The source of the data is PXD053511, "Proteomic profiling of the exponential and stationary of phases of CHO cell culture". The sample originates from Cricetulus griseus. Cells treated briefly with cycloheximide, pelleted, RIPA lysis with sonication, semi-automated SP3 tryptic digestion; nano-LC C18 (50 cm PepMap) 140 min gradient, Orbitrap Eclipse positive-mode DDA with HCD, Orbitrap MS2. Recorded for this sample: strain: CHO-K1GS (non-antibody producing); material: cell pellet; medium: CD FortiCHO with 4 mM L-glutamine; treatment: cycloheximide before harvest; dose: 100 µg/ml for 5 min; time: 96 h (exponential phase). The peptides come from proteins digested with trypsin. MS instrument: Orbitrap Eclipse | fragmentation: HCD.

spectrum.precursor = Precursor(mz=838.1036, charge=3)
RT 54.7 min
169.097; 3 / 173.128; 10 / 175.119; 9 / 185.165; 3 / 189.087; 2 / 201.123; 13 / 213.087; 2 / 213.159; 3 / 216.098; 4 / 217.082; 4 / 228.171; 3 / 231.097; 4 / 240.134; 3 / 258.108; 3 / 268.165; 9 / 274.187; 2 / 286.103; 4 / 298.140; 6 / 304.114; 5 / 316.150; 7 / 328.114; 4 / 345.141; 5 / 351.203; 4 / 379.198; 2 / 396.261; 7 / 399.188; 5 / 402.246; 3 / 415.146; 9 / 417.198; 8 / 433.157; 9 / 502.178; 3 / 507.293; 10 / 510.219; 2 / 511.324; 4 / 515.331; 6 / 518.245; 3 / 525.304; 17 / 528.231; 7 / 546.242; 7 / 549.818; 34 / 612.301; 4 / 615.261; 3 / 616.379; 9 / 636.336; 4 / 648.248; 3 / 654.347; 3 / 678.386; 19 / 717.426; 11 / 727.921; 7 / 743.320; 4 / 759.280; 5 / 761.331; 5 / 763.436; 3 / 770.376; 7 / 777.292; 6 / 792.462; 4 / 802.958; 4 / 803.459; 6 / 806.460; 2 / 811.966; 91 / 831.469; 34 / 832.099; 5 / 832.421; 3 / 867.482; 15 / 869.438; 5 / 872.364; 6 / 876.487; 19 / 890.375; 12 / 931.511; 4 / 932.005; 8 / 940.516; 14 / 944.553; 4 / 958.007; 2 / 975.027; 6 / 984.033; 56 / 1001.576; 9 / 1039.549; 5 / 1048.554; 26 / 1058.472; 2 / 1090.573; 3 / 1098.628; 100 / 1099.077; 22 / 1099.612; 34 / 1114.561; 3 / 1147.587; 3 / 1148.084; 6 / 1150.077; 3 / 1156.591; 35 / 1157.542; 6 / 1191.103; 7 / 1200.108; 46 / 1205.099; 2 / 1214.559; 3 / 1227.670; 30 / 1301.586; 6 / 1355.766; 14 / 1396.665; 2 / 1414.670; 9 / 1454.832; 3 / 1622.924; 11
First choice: ISDTESQEPAVKEPGINTTLQVR
Certainty: 99%
PTMs: none | Explained intensity: 86% | Backbone bonds with an ion: 22 of 22 | Neutral mass: 2511.289 Da | Order not fixed by the main ion series: none
Fragment assignments:
y10	1098.628
y15++	811.966
y18++	984.033
y22++	1200.108
y21++	1156.591
y7	831.469
y10++	549.818
y11	1227.670
y19++	1048.554
y20++	1099.077
y12++	678.386
y16++	876.487
internal PAVKE	525.304
y16-H2O++	867.482
y17++	940.516
y12	1355.766
b2	201.123
b8	890.375
y6	717.426
y15	1622.924
a2	173.128
y9	1001.576
internal PAV	268.165
y1	175.119
b13	1414.670
y5	616.379
internal SDTE	433.157
y17-NH3++	932.005
b4	417.198
internal PAVK	396.261
y22-H2O++	1191.103
b3	316.150
b5-H2O	528.231
y13++	727.921
b5	546.242
b3-H2O	298.140
b8-H2O	872.364
y21-NH3++	1148.084
y4	515.331
y15-NH3++	803.459
b11	1157.542
y18-H2O++	975.027
internal ESQ	345.141
internal SDT	304.114
y19-H2O++	1039.549
precursor-H2O+++	832.099
b7	761.331
b4-H2O	399.188
internal TE	231.097
internal SQ	216.098
y8	944.553
y17-H2O++	931.511
y15-H2O++	802.958
internal SDT-H2O	286.103
internal DT	217.082
b7-H2O	743.320
internal VK	228.171
internal QE	258.108
y21-H2O++	1147.587
y3	402.246
precursor-NH3+++	832.421
y14++	763.436
y20-NH3++	1090.573
internal PA	169.097
b6-H2O	615.261
y13	1454.832
a5	518.245
b10	1058.472
b13-H2O	1396.665
y2	274.187
internal DT-CO	189.087
internal TE-H2O	213.087